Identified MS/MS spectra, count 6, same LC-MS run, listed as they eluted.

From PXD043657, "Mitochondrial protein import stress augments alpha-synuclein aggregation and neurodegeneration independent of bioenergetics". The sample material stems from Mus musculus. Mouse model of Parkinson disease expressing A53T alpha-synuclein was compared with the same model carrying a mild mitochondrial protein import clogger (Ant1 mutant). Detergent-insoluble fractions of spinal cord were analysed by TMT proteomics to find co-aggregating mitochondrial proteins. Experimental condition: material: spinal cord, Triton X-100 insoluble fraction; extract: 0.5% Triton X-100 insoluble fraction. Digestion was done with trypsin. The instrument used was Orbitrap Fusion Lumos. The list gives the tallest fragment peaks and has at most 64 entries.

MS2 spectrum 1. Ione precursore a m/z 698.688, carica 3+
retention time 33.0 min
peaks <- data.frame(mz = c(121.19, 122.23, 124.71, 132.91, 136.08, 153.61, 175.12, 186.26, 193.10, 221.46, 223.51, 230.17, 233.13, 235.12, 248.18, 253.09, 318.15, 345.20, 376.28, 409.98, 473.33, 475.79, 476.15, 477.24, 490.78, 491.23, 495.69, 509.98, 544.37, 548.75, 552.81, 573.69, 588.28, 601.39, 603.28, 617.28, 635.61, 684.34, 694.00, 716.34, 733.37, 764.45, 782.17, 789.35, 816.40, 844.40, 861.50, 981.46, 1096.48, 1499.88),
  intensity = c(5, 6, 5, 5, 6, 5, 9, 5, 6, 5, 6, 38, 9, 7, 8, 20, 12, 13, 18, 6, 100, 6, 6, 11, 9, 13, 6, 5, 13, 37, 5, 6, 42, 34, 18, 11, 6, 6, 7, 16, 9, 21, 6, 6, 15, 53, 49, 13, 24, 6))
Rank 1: [+229.1629]-DQDQQHDHPYGAPK[+229.1629]
Probability: 0.99
Taxon: Mus musculus | Observed mass: 2093.042 Da
Ions assigned: Y immonium (136.08), whole tag (230.17), HP internal (235.12), HD internal (253.09), PYG internal (318.15), b1 (345.20), y1 (376.28), y2 (473.33), b6^2 (491.23), y3 (544.37), b7^2 (548.75), b3 (588.28), y4 (601.39), b8^2 (617.28), b4 (716.34), y5 (764.45), a5 (816.40), b5 (844.40), y6 (861.50), b6 (981.46), b7 (1096.48)

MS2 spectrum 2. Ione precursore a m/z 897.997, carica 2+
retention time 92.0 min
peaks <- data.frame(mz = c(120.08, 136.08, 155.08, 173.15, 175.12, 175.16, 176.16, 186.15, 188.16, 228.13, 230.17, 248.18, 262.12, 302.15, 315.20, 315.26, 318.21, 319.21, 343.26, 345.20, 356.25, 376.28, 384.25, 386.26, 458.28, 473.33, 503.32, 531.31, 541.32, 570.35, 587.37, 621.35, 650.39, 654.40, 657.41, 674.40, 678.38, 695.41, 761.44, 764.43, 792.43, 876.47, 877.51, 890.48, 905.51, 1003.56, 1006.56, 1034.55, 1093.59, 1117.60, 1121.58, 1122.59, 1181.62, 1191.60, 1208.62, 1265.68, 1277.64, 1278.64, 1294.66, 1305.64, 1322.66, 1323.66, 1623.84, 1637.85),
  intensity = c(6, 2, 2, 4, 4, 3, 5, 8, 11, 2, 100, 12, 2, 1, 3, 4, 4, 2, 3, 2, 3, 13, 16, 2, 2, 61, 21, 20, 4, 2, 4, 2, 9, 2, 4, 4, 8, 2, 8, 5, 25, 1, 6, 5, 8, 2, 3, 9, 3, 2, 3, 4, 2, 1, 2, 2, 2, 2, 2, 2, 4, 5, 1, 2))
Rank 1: [+229.1629]-PGFFNLESSNPK[+229.1629]
Probability: 0.99
Taxon: Mus musculus | Observed mass: 1793.979 Da
Ions assigned: F immonium (120.08), NL internal (228.13), whole tag (230.17), FN internal (262.12), a2 (356.25), y1 (376.28), b2 (384.25), y2 (473.33), a3 (503.32), b3 (531.31), y3-NH3 (570.35), y3 (587.37), a4 (650.39), y4 (674.40), b4 (678.38), y5 (761.44), a5 (764.43), b5 (792.43), a6 (877.51), y6 (890.48), b6 (905.51), y7 (1003.56), a7 (1006.56), b7 (1034.55), a8 (1093.59), y8 (1117.60), b8 (1121.58), b8+i (1122.59), b9 (1208.62), a10 (1294.66), b10-NH3 (1305.64), b10 (1322.66), b10+i (1323.66)

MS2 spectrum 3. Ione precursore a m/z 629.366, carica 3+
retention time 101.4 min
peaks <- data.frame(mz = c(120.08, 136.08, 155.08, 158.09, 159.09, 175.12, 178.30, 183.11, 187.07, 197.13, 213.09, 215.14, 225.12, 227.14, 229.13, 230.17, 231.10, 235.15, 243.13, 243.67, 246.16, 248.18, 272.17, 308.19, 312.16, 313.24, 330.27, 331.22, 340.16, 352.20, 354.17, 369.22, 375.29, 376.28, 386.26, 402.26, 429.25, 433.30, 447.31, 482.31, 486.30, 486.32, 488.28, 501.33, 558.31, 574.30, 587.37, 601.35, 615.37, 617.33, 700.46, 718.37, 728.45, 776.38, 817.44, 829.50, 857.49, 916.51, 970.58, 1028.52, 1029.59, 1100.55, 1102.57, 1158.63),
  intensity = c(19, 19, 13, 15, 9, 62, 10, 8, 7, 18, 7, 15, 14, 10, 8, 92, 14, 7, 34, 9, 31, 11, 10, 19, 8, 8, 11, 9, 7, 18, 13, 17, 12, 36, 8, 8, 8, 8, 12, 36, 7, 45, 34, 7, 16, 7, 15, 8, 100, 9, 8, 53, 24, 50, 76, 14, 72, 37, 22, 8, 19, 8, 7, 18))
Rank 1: K[+229.1629]QELELVVTELEAR
Probability: 0.95
Taxon: Mus musculus | Observed mass: 1885.076 Da
Ions assigned: y1-NH3 (158.09), y1 (175.12), TE-H2O internal (213.09), EL-CO internal (215.14), EL-H2O internal (225.12), y2-NH3 (229.13), whole tag (230.17), TE internal (231.10), b2-NH3^2 (235.15), EL internal (243.13), b2^2 (243.67), y2 (246.16), b3^2 (308.19), a1 (330.27), b5^2 (429.25), b2 (486.32), y4 (488.28), a3 (587.37), b3 (615.37), y5 (617.33), a4 (700.46), y6 (718.37), b4 (728.45), y7 (817.44), a5 (829.50), b5 (857.49), y8 (916.51), b6 (970.58), y9 (1029.59), y10 (1158.63)

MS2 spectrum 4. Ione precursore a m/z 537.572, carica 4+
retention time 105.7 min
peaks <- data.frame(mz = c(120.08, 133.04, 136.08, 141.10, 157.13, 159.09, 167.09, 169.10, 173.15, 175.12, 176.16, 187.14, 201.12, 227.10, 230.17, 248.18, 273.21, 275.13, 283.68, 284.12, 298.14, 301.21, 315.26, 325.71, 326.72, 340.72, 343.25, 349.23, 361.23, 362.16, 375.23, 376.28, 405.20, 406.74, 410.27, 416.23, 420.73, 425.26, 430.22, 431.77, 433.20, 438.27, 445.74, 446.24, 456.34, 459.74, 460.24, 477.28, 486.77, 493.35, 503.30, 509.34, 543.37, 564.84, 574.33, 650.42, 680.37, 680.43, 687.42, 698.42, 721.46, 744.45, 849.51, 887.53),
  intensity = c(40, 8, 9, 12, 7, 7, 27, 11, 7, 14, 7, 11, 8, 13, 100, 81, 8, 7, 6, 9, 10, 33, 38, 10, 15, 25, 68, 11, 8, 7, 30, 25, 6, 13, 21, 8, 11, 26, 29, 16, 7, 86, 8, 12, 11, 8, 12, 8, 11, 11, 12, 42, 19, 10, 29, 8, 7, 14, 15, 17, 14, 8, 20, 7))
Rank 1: [+229.1629]-AHVLAQPEAISIIAQSLR as its M+1 isotope
Probability: 0.99
Taxon: Mus musculus | Observed mass: 2146.259 Da (M+1 peak)
Ions assigned: y1 (175.12), whole tag (230.17), a1 (273.21), PEA internal (298.14), b1 (301.21), b4^2 (325.71), b5^2 (361.23), a2 (410.27), b6^2 (425.26), b2 (438.27), y4 (503.30), a3 (509.34), y5 (574.33), b4 (650.42), y6 (687.42), b5 (721.46), b6 (849.51), y8 (887.53)

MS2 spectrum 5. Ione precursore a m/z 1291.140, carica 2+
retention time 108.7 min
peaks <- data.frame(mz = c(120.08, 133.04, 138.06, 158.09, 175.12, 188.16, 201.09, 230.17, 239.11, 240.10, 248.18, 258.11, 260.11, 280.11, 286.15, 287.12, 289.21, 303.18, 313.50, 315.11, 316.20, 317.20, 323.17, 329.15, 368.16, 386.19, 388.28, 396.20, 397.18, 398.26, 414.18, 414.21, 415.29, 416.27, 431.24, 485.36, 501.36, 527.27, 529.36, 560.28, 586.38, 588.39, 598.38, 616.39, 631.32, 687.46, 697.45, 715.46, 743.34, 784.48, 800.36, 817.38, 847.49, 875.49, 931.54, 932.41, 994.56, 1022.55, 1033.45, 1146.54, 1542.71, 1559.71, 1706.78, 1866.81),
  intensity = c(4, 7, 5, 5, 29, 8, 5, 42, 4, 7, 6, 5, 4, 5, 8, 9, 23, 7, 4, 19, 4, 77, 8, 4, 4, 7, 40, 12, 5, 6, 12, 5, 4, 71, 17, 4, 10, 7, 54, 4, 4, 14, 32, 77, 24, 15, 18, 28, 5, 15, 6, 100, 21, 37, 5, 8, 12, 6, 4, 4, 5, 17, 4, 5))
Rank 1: [+229.1629]-SVLSVC[+57.0215]FPGC[+57.0215]VLTN[+0.9840]GEAEQQR
Probability: 0.99
Taxon: Mus musculus | Observed mass: 2580.265 Da
Ions assigned: F immonium (120.08), C(cam) immonium (133.04), y1-NH3 (158.09), y1 (175.12), EA internal (201.09), whole tag (230.17), EQ-H2O internal (240.10), EQ internal (258.11), VC[+57.0215] internal (260.11), y2-NH3 (286.15), a1 (289.21), y2 (303.18), PGC[+57.0215] internal (315.11), b1 (317.20), AEQ internal (329.15), a2 (388.28), b2-H2O (398.26), PGC[+57.0215]V internal (414.18), y3-NH3 (414.21), b2 (416.27), y3 (431.24), a3 (501.36), PGC[+57.0215]VL internal (527.27), b3 (529.36), y4 (560.28), a4 (588.39), b4-H2O (598.38), b4 (616.39), y5 (631.32), a5 (687.46), b5-H2O (697.45), b5 (715.46), y6-NH3 (743.34), y7-NH3 (800.36), y7 (817.38), a6 (847.49), b6 (875.49), y8 (932.41), a7 (994.56), b7 (1022.55), y9 (1033.45), y10 (1146.54), y14 (1559.71), y15 (1706.78), y16 (1866.81)

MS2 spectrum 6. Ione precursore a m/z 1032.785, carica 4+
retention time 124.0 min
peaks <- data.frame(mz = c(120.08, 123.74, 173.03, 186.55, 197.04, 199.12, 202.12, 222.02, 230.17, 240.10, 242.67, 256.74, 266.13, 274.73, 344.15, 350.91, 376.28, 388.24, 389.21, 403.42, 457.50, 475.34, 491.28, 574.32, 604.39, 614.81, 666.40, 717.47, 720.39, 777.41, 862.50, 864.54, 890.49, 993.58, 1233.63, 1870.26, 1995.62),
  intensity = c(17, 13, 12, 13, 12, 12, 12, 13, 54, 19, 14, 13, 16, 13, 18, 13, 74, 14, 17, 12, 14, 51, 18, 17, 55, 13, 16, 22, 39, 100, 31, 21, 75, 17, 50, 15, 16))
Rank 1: [+229.1629]-NFTQGLVEDAPDGSDASPLVHQAEVAQQEFLEVK[+229.1629] as its M+1 isotope
Probability: 0.90
Taxon: Mus musculus | Observed mass: 4127.111 Da (M+1 peak)
Ions assigned: F immonium (120.08), whole tag (230.17), HQ internal (266.13), VED internal (344.15), y1 (376.28), y2 (475.34), b2 (491.28), b3-H2O (574.32), y3 (604.39), y4 (717.47), b4 (720.39), b5 (777.41), a6 (862.50), y5 (864.54), b6 (890.49), y6 (993.58), b9 (1233.63)